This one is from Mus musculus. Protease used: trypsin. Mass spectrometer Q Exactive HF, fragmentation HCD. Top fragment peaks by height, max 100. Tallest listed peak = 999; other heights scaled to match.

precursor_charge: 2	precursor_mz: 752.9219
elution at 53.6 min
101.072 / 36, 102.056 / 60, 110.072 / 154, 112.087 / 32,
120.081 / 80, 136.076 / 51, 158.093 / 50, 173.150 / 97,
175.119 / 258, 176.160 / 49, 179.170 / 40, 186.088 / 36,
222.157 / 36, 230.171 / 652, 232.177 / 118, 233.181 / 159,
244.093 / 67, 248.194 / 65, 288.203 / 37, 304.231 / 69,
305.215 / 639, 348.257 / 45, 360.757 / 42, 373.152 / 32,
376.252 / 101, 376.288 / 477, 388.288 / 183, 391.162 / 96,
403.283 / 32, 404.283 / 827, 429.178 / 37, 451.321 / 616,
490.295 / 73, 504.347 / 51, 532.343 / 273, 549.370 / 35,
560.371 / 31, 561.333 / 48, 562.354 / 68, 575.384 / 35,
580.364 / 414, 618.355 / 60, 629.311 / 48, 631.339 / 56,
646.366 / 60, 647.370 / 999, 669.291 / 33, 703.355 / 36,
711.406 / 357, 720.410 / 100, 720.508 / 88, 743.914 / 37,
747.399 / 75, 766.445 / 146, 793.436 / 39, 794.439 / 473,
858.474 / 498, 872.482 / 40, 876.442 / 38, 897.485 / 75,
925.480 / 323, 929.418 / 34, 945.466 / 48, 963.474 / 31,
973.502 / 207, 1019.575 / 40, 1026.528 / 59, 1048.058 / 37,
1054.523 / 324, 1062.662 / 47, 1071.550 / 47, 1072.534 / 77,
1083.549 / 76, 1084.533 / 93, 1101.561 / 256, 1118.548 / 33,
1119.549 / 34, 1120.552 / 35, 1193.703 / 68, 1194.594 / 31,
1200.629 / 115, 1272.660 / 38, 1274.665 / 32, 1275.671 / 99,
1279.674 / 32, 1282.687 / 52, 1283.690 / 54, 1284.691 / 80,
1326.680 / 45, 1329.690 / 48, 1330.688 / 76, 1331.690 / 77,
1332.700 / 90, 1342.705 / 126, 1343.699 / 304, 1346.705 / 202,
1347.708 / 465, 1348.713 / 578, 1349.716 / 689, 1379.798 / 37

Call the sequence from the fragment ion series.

Precursor m/z 752.9219, charge 2+, neutral mass 1503.829 Da.

The y ladder begins at 19.018 (water plus a proton) and is read from the C-terminus:
y1 451.321: +432.303 = K(+304.21)
y2 580.364: +129.043 = E
y3 711.406: +131.042 = M
y4 858.474: +147.068 = F
y5 973.502: +115.028 = D
y6 1101.561: +128.059 = Q
From the end of the y ladder to the whole peptide (MH+): 403.28 = V with the terminal +304.21

For the b series, read from the N-terminus and start from a proton (1.007):
b1 404.283: +403.276 = V with the terminal +304.21
b2 532.343: +128.060 = Q
b3 647.370: +115.027 = D
b4 794.439: +147.069 = F
b5 925.480: +131.041 = M
b6 1054.523: +129.043 = E
From the last b ion to the whole peptide (MH+ - H2O): 432.30 = K(+304.21)

Assigned peptide [TMTpro]-VQDFMEK[TMTpro], theoretical mass 1503.825 Da.

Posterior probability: 99%
Peaks accounted for: y1 = 451.321 | y2 = 580.364 | y3 = 711.406 | y4 = 858.474 | y5 = 973.502 | y6 = 1101.561 | b1 = 404.283 | b2 = 532.343 | b3 = 647.370 | b4 = 794.439 | b5 = 925.480 | b6 = 1054.523 | y2-18 = 562.354 | y6-18 = 1083.549 | y6-17 = 1084.533 | a1 = 376.288 | a2 = 504.347 | a4 = 766.445 | a5 = 897.485 | a6 = 1026.528 | parent-18^2 = 743.914 | QD internal = 244.093 | QDF internal = 391.162 | imm(Q) = 101.072 | imm(E) = 102.056 | imm(F) = 120.081 | whole tag = 305.215